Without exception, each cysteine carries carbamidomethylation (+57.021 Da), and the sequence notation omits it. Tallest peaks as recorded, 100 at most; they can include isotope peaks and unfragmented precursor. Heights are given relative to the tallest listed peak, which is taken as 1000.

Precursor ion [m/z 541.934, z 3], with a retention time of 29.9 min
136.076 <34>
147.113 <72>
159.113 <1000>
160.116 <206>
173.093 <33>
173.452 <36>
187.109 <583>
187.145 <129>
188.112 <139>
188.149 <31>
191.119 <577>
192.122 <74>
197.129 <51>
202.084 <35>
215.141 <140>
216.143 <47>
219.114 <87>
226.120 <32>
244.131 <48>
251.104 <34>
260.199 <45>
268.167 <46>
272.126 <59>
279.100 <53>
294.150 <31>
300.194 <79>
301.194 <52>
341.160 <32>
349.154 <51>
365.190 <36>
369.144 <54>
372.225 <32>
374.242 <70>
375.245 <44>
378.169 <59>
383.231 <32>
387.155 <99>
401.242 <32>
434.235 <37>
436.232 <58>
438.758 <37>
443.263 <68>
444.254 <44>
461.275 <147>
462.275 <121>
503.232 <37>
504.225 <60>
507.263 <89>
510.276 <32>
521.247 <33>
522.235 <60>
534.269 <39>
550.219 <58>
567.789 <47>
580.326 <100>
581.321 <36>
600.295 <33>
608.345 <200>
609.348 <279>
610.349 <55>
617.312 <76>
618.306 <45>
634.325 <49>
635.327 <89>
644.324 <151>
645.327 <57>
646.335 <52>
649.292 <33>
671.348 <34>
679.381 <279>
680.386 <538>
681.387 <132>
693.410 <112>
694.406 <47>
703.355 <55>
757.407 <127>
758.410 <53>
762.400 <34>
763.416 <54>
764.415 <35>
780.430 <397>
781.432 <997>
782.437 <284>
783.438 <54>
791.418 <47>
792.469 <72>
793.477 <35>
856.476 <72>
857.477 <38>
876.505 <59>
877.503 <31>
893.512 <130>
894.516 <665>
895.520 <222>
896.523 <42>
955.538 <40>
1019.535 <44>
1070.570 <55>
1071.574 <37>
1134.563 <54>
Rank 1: AFDGVDYVIHAAAM(ox)K
Match probability: 99%
Calculated monoisotopic mass: 1622.7763 Da; Explained intensity: 21%; Species: Fusobacterium nucleatum; Order not shown by the fragments: A1-F2, D3-G4
Matched peaks: 136.08 [immonium Y], 147.11 [y1], 191.12 [a2], 192.12 [a2+i], 219.11 [b2], 294.15 [y2], 365.19 [y3], 372.23 [y4-CH4SO], 436.23 [y4], 443.26 [y5-CH4SO], 507.26 [y5], 510.28 [y9(2+)], 567.79 [y10(2+)], 580.33 [y6-CH4SO], 617.31 [y11(2+)], 644.32 [y6], 645.33 [y6+i], 671.35 [y13-CH4SO(2+)], 693.41 [y7-CH4SO], 703.36 [y13(2+)], 757.41 [y7], 758.41 [y7+i], 856.48 [y8], 857.48 [y8+i], 955.54 [y9-CH4SO], 1019.54 [y9], 1070.57 [y10-CH4SO], 1071.57 [y10-CH4SO+i], 1134.56 [y10]

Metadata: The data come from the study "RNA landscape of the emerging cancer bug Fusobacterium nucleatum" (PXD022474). Sample species: Fusobacterium nucleatum subsp. nucleatum ATCC 23726. Sample details: strain: ATCC 23726. Digestion: trypsin. Instrument = Orbitrap Fusion; fragmentation = HCD.